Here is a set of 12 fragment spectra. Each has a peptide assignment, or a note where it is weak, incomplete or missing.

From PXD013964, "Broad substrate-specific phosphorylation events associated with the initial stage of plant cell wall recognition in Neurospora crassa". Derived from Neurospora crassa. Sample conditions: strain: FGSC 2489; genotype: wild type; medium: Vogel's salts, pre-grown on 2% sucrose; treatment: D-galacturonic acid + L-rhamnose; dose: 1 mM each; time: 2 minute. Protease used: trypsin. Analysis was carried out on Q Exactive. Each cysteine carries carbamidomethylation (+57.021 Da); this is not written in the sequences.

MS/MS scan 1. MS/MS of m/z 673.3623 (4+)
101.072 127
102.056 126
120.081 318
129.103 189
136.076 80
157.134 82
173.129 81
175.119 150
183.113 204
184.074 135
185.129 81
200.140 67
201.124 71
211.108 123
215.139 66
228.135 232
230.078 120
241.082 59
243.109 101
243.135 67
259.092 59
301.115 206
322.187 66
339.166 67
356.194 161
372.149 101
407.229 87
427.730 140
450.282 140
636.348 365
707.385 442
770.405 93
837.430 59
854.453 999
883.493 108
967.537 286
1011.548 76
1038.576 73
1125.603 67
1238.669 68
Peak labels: 175.119 [y1] | 322.187 [y2] | 450.282 [y3] | 636.348 [y5] | 707.385 [y6] | 854.453 [y7] | 427.730 [y7(2+)] | 967.537 [y8] | 1038.576 [y9] | 228.135 [b2] | 356.194 [b3] | 1238.669 [b10] | 837.430 [y7-NH3] | 211.108 [b2-NH3] | 339.166 [b3-NH3] | 200.140 [a2] | 157.134 [internal-LA-CO] | 185.129 [internal-LA] | 215.139 [internal-IE-CO] | 230.078 [internal-DN] | 241.082 [internal-EE-H2O] | 243.109 [internal-NQ] | 243.135 [internal-IE] | 259.092 [internal-EE] | 301.115 [internal-ADN] | 372.149 [internal-ADNA] | 101.072 [immonium Q] | 102.056 [immonium E] | 120.081 [immonium F]
Match: LNQILRIEEELADNAIFAGEKFR picked at isotope +1
Probability correct: 90%
Next best: LNQILRIEEELADN(deam)AIFAGEKFR - 10%
A deamidated peptide is hard to tell from a heavier isotope of the unmodified one.
Modifications: none
Matched intensity: 81%
Order not fixed by the main ion series: L1-N2, I4-E10, L11-N14, G19-E20

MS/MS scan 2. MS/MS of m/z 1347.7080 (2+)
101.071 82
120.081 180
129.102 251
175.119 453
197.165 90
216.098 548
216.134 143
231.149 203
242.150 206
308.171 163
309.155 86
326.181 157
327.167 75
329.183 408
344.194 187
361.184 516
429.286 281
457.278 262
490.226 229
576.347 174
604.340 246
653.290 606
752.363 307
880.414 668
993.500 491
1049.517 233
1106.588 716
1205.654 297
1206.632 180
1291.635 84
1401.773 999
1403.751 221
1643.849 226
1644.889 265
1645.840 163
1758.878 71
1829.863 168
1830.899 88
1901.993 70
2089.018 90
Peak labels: 175.119 [y1] | 361.184 [y3] | 490.226 [y4] | 653.290 [y5] | 752.363 [y6] | 880.414 [y7] | 993.500 [y8] | 1106.588 [y9] | 1205.654 [y10] | 1401.773 [y12] | 1758.878 [y15] | 216.134 [b2] | 344.194 [b3] | 457.278 [b4] | 604.340 [b5] | 1049.517 [b10] | 1291.635 [b12] | 326.181 [b3-H2O] | 327.167 [b3-NH3] | 576.347 [a5] | 216.098 [internal-SQ] | 242.150 [internal-QI] | 329.183 [internal-SQI] | 101.071 [immonium Q] | 120.081 [immonium F]
Match: KSQIFSTAADNQPVVLIQVYEGER picked at isotope +2
Probability correct: 99%
Modifications: none
Matched intensity: 77%
Order not fixed by the main ion series: K1-S2, S6-A9, N11-Q12, P13-V14, G22-E23

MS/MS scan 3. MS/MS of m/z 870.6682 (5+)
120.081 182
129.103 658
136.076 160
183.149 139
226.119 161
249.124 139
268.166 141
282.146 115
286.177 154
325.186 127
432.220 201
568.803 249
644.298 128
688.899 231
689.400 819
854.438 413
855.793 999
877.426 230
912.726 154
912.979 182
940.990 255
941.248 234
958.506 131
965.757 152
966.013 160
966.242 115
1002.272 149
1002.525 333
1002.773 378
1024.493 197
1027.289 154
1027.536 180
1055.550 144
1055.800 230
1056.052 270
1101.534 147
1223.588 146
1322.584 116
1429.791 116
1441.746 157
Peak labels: 432.220 [y4] | 644.298 [y6] | 854.438 [y8] | 855.793 [y23(3+)] | 1002.525 [b27(3+)] | 226.119 [b2-NH3] | 325.186 [b3-NH3] | 120.081 [immonium F] | 136.076 [immonium Y]
Match: KNVFVIGATNRPEQLDPALCRPGRLDSLIYVPLPDEAGR picked at isotope +2
Probability correct: 45%
Next best: KNVFVIGATN(deam)RPEQLDPALCRPGRLDSLIYVPLPDEAGR picked at isotope +1 - 10%; anything else - 45%
A deamidated peptide is hard to tell from a heavier isotope of the unmodified one.

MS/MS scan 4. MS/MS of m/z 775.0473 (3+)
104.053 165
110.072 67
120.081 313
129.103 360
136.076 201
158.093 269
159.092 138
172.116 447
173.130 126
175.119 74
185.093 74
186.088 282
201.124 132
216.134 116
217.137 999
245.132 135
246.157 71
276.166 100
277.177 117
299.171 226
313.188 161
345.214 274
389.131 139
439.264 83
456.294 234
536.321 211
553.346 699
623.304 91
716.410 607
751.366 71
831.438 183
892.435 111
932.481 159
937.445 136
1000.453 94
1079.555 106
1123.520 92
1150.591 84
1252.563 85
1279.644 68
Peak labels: 246.157 [y2] | 456.294 [y4] | 553.346 [y5] | 277.177 [y5(2+)] | 716.410 [y6] | 831.438 [y7] | 932.481 [y8] | 1079.555 [y9] | 1150.591 [y10] | 1279.644 [y11] | 245.132 [b2] | 439.264 [y4-NH3] | 536.321 [y5-NH3] | 217.137 [a2] | 185.093 [internal-PS] | 216.134 [internal-SK] | 313.188 [internal-PSK] | 389.131 [internal-PMC] | 104.053 [immonium M] | 120.081 [immonium F] | 136.076 [immonium Y]
Match: MIPSKPMCVEAFTDYPPLGR(me)
Probability correct: 65%
Next best: anything else - 35%

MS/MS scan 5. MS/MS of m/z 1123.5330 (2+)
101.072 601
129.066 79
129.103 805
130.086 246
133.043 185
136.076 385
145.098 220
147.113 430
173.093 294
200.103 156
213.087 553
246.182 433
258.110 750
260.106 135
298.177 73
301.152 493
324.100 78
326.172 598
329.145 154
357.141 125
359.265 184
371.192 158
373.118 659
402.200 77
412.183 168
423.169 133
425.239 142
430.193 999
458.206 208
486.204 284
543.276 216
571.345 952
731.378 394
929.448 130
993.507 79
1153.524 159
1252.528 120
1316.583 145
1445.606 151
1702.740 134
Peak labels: 147.113 [y1] | 246.182 [y2] | 359.265 [y3] | 571.345 [y5] | 731.378 [y6] | 993.507 [y8] | 1153.524 [y9] | 1316.583 [y10] | 173.093 [b2] | 301.152 [b3] | 430.193 [b4] | 543.276 [b5] | 929.448 [b8] | 1252.528 [b10] | 129.103 [y1-H2O] | 130.086 [y1-NH3] | 412.183 [b4-H2O] | 145.098 [a2] | 402.200 [a4] | 200.103 [internal-AQ] | 213.087 [internal-PD] | 258.110 [internal-QE] | 260.106 [internal-VC] | 324.100 [internal-YC] | 326.172 [internal-PDI] | 329.145 [internal-AQE] | 371.192 [internal-QEI] | 373.118 [internal-CPD] | 423.169 [internal-CYV] | 425.239 [internal-PDIV] | 486.204 [internal-CPDI] | 101.072 [immonium Q] | 133.043 [immonium C(cam)] | 136.076 [immonium Y]
Match: TAQEIKEEYCYVCPDIVK picked at isotope +1
Probability correct: 99%
Modifications: only the fixed ones
Matched intensity: 94%
Order not fixed by the main ion series: T1-A2, K6-E8, Y11-V12, P14-D15

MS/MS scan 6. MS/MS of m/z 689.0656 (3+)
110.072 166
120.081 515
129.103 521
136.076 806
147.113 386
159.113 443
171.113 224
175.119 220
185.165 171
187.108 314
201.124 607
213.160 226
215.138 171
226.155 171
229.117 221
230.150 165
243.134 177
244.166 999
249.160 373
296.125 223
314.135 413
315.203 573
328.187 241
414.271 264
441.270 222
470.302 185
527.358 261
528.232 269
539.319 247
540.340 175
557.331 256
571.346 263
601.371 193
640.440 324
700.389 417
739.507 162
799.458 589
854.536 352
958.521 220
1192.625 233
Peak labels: 147.113 [y1] | 244.166 [y2] | 315.203 [y3] | 414.271 [y4] | 527.358 [y5] | 640.440 [y6] | 739.507 [y7] | 854.536 [y8] | 229.117 [b2] | 557.331 [b5] | 700.389 [b6] | 799.458 [b7] | 129.103 [y1-H2O] | 226.155 [y2-H2O] | 539.319 [b5-H2O] | 201.124 [a2] | 171.113 [internal-VA] | 185.165 [internal-VI-CO] | 213.160 [internal-VI] | 215.138 [internal-LT] | 230.150 [internal-TK] | 243.134 [internal-VE(me)] | 296.125 [internal-PTD-H2O] | 314.135 [internal-PTD] | 328.187 [internal-DVI] | 441.270 [internal-DVIL] | 528.232 [internal-PTDVD]
Match: DLTKVE(me)VPTDVDVILVAPK
Probability correct: 80%
Next best: D(me)LTKVEVPTDVDVILVAPK - 5%; anything else - 15%
Positional isomers that this scan does not fully resolve.

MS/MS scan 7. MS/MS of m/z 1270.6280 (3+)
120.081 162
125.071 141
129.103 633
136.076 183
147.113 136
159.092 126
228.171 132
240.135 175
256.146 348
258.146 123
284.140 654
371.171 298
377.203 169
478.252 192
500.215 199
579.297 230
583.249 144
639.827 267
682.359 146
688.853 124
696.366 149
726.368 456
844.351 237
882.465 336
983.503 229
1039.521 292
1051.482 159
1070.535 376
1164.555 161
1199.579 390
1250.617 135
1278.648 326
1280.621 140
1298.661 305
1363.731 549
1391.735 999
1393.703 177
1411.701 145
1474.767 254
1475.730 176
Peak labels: 147.113 [y1] | 377.203 [y3] | 478.252 [y4] | 579.297 [y5] | 726.368 [y6] | 882.465 [y8] | 983.503 [y9] | 1070.535 [y10] | 1199.579 [y11] | 228.171 [b2] | 1039.521 [b8] | 1278.648 [b11] | 639.827 [b11(2+)] | 1391.735 [b12] | 696.366 [b12(2+)] | 129.103 [y1-H2O] | 258.146 [y2-H2O] | 1363.731 [a12] | 240.135 [internal-PAA] | 256.146 [internal-PW-CO] | 284.140 [internal-PW] | 371.171 [internal-PWS] | 500.215 [internal-PWSE] | 120.081 [immonium F] | 136.076 [immonium Y] | 159.092 [immonium W]
Match: VKFYTERDPAAIPWSETGADYIVESTGVFTTTEK picked at isotope +1
Probability correct: 90%
Modifications: none
Matched intensity: 77%
Order not fixed by the main ion series: V1-K2, F3-D8, P9-A11, P13-V23, G27-V28, T32-E33

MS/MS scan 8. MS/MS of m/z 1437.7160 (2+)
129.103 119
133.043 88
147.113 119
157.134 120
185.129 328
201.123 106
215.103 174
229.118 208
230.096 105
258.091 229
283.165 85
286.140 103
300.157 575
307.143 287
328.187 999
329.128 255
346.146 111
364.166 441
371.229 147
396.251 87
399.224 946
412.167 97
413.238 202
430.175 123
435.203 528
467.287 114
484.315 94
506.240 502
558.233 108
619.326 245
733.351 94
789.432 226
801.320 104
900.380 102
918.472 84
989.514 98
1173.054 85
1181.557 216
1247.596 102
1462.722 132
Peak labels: 147.113 [y1] | 307.143 [y2] | 364.166 [y3] | 435.203 [y4] | 506.240 [y5] | 619.326 [y6] | 789.432 [y8] | 918.472 [y9] | 989.514 [y10] | 1247.596 [y12] | 1462.722 [y14] | 1181.557 [y22(2+)] | 215.103 [b2] | 328.187 [b3] | 399.224 [b4] | 129.103 [y1-H2O] | 371.229 [a4] | 157.134 [internal-IA-CO] | 185.129 [internal-IA] | 201.123 [internal-DI-CO] | 229.118 [internal-DI] | 230.096 [internal-PC-CO] | 258.091 [internal-PC] | 300.157 [internal-DIA] | 329.128 [internal-PCA] | 413.238 [internal-DIAL] | 430.175 [internal-PCAT] | 558.233 [internal-PCATQ] | 133.043 [immonium C(cam)]
Match: VDIALPCATQNEVSKEEAEGLLAAGCK picked at isotope +1
Probability correct: 99%
Modifications: only the fixed ones
Matched intensity: 88%
Order not fixed by the main ion series: V1-D2, P6-V13, S14-K15, G20-L21

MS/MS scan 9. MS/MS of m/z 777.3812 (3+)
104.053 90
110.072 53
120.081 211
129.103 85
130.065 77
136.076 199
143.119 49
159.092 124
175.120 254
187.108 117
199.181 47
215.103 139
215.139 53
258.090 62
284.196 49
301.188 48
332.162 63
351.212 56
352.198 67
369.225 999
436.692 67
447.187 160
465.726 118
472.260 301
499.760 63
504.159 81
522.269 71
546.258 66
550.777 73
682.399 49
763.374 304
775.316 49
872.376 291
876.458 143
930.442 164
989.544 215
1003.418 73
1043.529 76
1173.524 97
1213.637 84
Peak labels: 175.120 [y1] | 369.225 [y3] | 872.376 [y7] | 436.692 [y7(2+)] | 1003.418 [y8] | 1173.524 [y10] | 930.442 [b8] | 465.726 [b8(2+)] | 1043.529 [b9] | 522.269 [b9(2+)] | 1213.637 [b11] | 351.212 [y3-H2O] | 352.198 [y3-NH3] | 258.090 [internal-PC] | 284.196 [internal-ILG] | 504.159 [internal-PCMD] | 104.053 [immonium M] | 159.092 [immonium W]
Match: KRGEGSWEILGIMPCMDPPR picked at isotope +1
Probability correct: 90%
Modifications: only the fixed ones
Matched intensity: 52%
Order not fixed by the main ion series: K1-E8, P14-D17

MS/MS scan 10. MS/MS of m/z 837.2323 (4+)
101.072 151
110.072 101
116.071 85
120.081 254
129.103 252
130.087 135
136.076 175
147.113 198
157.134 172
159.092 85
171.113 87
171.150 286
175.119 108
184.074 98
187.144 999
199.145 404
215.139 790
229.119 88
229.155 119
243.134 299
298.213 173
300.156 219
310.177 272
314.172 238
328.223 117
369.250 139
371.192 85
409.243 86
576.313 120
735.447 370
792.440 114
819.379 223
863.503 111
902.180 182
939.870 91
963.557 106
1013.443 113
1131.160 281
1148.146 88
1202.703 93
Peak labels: -
Match: unknown

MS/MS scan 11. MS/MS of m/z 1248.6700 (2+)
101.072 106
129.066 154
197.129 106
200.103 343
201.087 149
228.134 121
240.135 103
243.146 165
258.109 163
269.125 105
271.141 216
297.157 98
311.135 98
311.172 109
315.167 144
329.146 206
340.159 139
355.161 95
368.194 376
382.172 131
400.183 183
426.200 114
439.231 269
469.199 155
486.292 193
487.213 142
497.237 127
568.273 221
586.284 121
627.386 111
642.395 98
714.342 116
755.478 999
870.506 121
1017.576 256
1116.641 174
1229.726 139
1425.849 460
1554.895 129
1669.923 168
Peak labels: 486.292 [y4] | 642.395 [y5] | 755.478 [y6] | 870.506 [y7] | 1017.576 [y8] | 1116.641 [y9] | 1229.726 [y10] | 1425.849 [y12] | 1554.895 [y13] | 1669.923 [y14] | 200.103 [b3] | 271.141 [b4] | 400.183 [b5] | 487.213 [b6] | 586.284 [b7] | 714.342 [b8] | 382.172 [b5-H2O] | 568.273 [b7-H2O] | 243.146 [a4] | 129.066 [internal-AG] | 197.129 [internal-PV] | 201.087 [internal-AE] | 228.134 [internal-VQ] | 258.109 [internal-GAE] | 297.157 [internal-SVQ-H2O] | 315.167 [internal-SVQ] | 329.146 [internal-AGAE] | 101.072 [immonium Q]
Match: AAGAESVQIDEPVLVFDLRPE(me)VK
Probability correct: 85%
Next best: anything else - 15%
Modifications: methylation on E21
Precursor mass error: -0.7 ppm
Matched intensity: 76%
Order not fixed by the main ion series: A1-G3, P12-V13, P20-K23

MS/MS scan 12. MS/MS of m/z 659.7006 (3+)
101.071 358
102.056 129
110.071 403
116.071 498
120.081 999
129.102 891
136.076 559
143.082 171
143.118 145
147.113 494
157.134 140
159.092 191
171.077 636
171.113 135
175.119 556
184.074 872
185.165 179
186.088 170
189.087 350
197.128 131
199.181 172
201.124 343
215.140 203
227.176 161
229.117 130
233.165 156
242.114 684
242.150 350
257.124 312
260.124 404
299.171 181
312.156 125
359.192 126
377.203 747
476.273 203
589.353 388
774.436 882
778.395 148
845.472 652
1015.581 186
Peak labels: 147.113 [y1] | 377.203 [y3] | 476.273 [y4] | 589.353 [y5] | 774.436 [y7] | 845.472 [y8] | 1015.581 [y10] | 189.087 [b2] | 260.124 [b3] | 778.395 [b7] | 129.102 [y1-H2O] | 359.192 [y3-H2O] | 171.077 [b2-H2O] | 242.114 [b3-H2O] | 143.082 [internal-AA] | 143.118 [internal-AV-CO] | 171.113 [internal-AV] | 186.088 [internal-GQ] | 242.150 [internal-QL] | 257.124 [internal-AGQ] | 299.171 [internal-GQL] | 101.071 [immonium Q] | 136.076 [immonium Y]
Match: STAIVE(me)YIAAVAGQLVSE(me)K
Probability correct: 85%
Next best: anything else - 15%
Modifications: methylation on E6 and methylation on E18
Precursor mass error: -1.5 ppm
Matched intensity: 63%
Order not fixed by the main ion series: S1-T2, I4-Y7, I8-A9, A10-V11, G13-Q14, S17-E18